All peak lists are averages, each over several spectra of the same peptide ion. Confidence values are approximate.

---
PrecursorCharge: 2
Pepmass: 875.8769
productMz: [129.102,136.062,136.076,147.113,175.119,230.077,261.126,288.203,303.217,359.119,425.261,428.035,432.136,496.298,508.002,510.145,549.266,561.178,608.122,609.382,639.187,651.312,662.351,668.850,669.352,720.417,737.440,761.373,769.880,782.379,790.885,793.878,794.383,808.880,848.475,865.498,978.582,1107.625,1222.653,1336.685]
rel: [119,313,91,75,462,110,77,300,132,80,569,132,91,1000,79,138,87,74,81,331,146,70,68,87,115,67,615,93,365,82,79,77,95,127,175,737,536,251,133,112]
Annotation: [(175.119, "y1"), (288.203, "y2"), (425.261, "y3"), (496.298, "y4"), (609.382, "y5"), (720.417, "y6-NH3"), (737.440, "y6"), (761.373, "y13-H3PO4²⁺"), (848.475, "y7-NH3"), (865.498, "y7"), (978.582, "y8"), (1107.625, "y9"), (1222.653, "y10")]
Call: MS(ph)DN(deam)DELQQIAHLR
How sure: almost certain, 99%
Next best: n/a
Formula: C68H112N21O29PS
Theoretical neutral mass: 1749.7393 Da
Explained intensity: 63%
Cleavages seen: 10 of 13
Organism: Escherichia coli
Stretches of unproven order: M1-N4

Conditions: The sample under study is from Escherichia coli. Which fragmentation method? HCD.